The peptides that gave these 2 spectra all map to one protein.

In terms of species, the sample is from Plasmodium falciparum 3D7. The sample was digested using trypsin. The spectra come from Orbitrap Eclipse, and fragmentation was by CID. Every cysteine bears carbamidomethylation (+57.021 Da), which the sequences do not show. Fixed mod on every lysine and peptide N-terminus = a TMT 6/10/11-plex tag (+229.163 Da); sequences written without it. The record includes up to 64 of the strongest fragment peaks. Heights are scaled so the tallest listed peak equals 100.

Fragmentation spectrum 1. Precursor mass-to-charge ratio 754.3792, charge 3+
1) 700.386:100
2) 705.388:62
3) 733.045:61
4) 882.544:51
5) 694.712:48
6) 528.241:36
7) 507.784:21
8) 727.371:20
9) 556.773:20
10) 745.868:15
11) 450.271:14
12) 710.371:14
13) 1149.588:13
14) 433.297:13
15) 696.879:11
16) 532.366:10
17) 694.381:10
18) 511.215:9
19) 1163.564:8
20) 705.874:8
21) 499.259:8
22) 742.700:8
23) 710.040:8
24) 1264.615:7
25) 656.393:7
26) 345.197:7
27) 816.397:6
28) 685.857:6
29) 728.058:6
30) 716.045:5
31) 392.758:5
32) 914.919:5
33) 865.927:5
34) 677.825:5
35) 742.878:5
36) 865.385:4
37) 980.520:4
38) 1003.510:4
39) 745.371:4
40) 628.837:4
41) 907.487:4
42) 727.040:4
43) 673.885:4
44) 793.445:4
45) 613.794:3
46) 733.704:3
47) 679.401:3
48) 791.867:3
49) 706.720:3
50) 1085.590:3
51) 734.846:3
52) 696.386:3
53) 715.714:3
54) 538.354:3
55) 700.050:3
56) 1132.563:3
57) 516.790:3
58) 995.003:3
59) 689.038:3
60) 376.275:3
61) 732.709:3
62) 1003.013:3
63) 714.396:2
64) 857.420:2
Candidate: QKS(+79.97)DDNQNNM(+15.99)VGK
How sure: confident, 99%
Fragment annotation:
1) 700.386:100 [n/a]
2) 705.388:62 [n/a]
3) 733.045:61 [precursor-CH4SO 3+]
4) 882.544:51 [n/a]
5) 694.712:48 [n/a]
6) 528.241:36 [n/a]
7) 507.784:21 [b_5-H3PO4 2+]
8) 727.371:20 [n/a]
9) 556.773:20 [b_5 2+]
10) 745.868:15 [n/a]
11) 450.271:14 [b_4-H3PO4 2+]
12) 710.371:14 [n/a]
13) 1149.588:13 [y_8]
14) 433.297:13 [y_2]
15) 696.879:11 [n/a]
16) 532.366:10 [y_3]
17) 694.381:10 [n/a]
18) 511.215:9 [n/a]
19) 1163.564:8 [n/a]
20) 705.874:8 [n/a]
21) 499.259:8 [b_4 2+]
22) 742.700:8 [n/a]
23) 710.040:8 [n/a]
24) 1264.615:7 [y_9]
25) 656.393:7 [n/a]
26) 345.197:7 [n/a]
27) 816.397:6 [b_10-H3PO4 2+]
28) 685.857:6 [b_8-H3PO4 2+]
29) 728.058:6 [n/a]
30) 716.045:5 [n/a]
31) 392.758:5 [b_3-H3PO4 2+]
32) 914.919:5 [b_11 2+]
33) 865.927:5 [b_11-H3PO4 2+]
34) 677.825:5 [b_7 2+]
35) 742.878:5 [b_9-H3PO4 2+]
36) 865.385:4 [b_10 2+]
37) 980.520:4 [n/a]
38) 1003.510:4 [n/a]
39) 745.371:4 [n/a]
40) 628.837:4 [b_7-H3PO4 2+]
41) 907.487:4 [y_6]
42) 727.040:4 [n/a]
43) 673.885:4 [n/a]
44) 793.445:4 [y_5]
45) 613.794:3 [b_6 2+]
46) 733.704:3 [n/a]
47) 679.401:3 [y_4]
48) 791.867:3 [b_9 2+]
49) 706.720:3 [n/a]
50) 1085.590:3 [y_8-CH4SO]
51) 734.846:3 [b_8 2+]
52) 696.386:3 [n/a]
53) 715.714:3 [n/a]
54) 538.354:3 [n/a]
55) 700.050:3 [n/a]
56) 1132.563:3 [y_8-NH3]
57) 516.790:3 [n/a]
58) 995.003:3 [n/a]
59) 689.038:3 [n/a]
60) 376.275:3 [y_1]
61) 732.709:3 [n/a]
62) 1003.013:3 [n/a]
63) 714.396:2 [n/a]
64) 857.420:2 [n/a]

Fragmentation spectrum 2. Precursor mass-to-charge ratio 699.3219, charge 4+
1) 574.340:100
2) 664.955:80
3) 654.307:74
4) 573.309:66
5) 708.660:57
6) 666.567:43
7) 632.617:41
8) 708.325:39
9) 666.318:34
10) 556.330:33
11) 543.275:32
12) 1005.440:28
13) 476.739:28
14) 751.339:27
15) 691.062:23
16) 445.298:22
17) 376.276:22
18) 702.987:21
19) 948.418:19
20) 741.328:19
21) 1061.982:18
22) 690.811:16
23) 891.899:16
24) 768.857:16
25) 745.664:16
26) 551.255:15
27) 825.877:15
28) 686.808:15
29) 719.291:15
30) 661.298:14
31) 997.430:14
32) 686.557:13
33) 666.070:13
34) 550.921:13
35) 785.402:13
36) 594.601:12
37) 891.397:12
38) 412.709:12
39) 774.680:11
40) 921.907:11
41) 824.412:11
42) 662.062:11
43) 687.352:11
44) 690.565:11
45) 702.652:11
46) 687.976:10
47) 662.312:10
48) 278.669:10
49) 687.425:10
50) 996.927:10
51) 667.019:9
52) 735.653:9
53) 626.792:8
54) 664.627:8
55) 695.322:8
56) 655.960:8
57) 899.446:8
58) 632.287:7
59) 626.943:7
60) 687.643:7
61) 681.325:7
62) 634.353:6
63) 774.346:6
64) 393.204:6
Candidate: DIDNHQGNEHFNMNNIES(+79.97)K
How sure: confident, 99%
Fragment annotation:
1) 574.340:100 [y_3-H3PO4]
2) 664.955:80 [n/a]
3) 654.307:74 [y_3-H2O]
4) 573.309:66 [b_3]
5) 708.660:57 [b_16 3+ iso1]
6) 666.567:43 [n/a]
7) 632.617:41 [b_14 3+]
8) 708.325:39 [b_16 3+]
9) 666.318:34 [n/a]
10) 556.330:33 [n/a]
11) 543.275:32 [y_2]
12) 1005.440:28 [b_15 2+]
13) 476.739:28 [b_6 2+]
14) 751.339:27 [b_17 3+]
15) 691.062:23 [n/a]
16) 445.298:22 [y_2-H3PO4]
17) 376.276:22 [y_1]
18) 702.987:21 [n/a]
19) 948.418:19 [b_14 2+]
20) 741.328:19 [y_16 3+]
21) 1061.982:18 [b_16 2+]
22) 690.811:16 [n/a]
23) 891.899:16 [b_13 2+ iso1]
24) 768.857:16 [b_11 2+]
25) 745.664:16 [n/a]
26) 551.255:15 [b_12 3+ iso1]
27) 825.877:15 [b_12 2+]
28) 686.808:15 [b_10-NH3 2+]
29) 719.291:15 [n/a]
30) 661.298:14 [n/a]
31) 997.430:14 [b_15-NH3 2+ iso1]
32) 686.557:13 [n/a]
33) 666.070:13 [n/a]
34) 550.921:13 [b_12 3+]
35) 785.402:13 [y_4]
36) 594.601:12 [b_13 3+]
37) 891.397:12 [b_13 2+]
38) 412.709:12 [b_5 2+]
39) 774.680:11 [n/a]
40) 921.907:11 [y_13 2+]
41) 824.412:11 [b_5]
42) 662.062:11 [n/a]
43) 687.352:11 [b_4]
44) 690.565:11 [n/a]
45) 702.652:11 [n/a]
46) 687.976:10 [n/a]
47) 662.312:10 [n/a]
48) 278.669:10 [n/a]
49) 687.425:10 [y_4-H3PO4]
50) 996.927:10 [b_15-NH3 2+]
51) 667.019:9 [n/a]
52) 735.653:9 [n/a]
53) 626.792:8 [b_9 2+]
54) 664.627:8 [n/a]
55) 695.322:8 [b_10 2+]
56) 655.960:8 [n/a]
57) 899.446:8 [y_5]
58) 632.287:7 [n/a]
59) 626.943:7 [n/a]
60) 687.643:7 [n/a]
61) 681.325:7 [n/a]
62) 634.353:6 [n/a]
63) 774.346:6 [n/a]
64) 393.204:6 [y_4 2+]

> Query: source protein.
Protein CINCH (PF3D7_0407800, Q9U0K8).